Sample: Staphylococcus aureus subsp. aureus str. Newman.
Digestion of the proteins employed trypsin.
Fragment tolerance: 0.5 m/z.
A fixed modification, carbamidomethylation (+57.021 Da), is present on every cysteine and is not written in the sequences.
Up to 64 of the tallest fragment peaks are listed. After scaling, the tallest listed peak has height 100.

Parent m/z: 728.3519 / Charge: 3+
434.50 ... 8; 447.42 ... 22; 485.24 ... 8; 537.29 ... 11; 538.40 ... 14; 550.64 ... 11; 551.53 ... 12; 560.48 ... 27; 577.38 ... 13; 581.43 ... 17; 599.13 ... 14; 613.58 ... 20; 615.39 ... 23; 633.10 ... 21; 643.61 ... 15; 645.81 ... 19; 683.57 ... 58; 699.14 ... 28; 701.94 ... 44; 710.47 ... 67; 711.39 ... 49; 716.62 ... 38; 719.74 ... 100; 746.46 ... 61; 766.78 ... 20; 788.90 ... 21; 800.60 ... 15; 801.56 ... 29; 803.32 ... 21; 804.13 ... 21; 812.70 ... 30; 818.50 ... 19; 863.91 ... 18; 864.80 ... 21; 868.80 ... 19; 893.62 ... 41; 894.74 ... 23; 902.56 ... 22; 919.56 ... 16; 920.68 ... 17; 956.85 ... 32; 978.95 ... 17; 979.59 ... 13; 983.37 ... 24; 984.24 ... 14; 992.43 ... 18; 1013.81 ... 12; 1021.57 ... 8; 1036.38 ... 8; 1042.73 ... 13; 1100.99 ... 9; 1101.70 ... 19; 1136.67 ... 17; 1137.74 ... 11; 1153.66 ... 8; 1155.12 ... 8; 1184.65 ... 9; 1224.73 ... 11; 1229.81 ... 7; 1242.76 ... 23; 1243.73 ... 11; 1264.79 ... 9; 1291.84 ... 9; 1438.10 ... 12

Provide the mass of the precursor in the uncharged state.
That works out to 2182.034 Da: (m/z − 1.00728) × 3.

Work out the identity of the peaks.
434.50 a4, 447.42 y4, 560.48 y5, 577.38 b5, 633.10 y10²⁺, 645.81 b11²⁺, 683.57 y11²⁺, 710.47 b12-H2O²⁺, 719.74 b12²⁺, 746.46 y6, 800.60 b7-H2O, 801.56 b7-NH3, 804.13 y13²⁺, 812.70 b13²⁺, 818.50 b7, 893.62 y7, 894.74 y7 M+1, 902.56 b8-NH3, 919.56 b8, 992.43 y16²⁺, 1021.57 y8, 1042.73 y17²⁺, 1136.67 y9, 1137.74 y9 M+1, 1264.79 y10

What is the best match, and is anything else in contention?
VTFNDQLTQDQFWLNGEK
How sure: 0.99
Could also be: none

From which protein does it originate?
diphosphomevalonate decarboxylase (mvaD, A0A0H3K6I2), residues 47 to 64.

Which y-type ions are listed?
y4, y5, y6, y7, y8, y9, y10, y11, y13, y16 and y17.

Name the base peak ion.
m/z 719.74 is labelled b12²⁺, which refers to the first 12 residues (VTFNDQLTQDQF), charge 2+.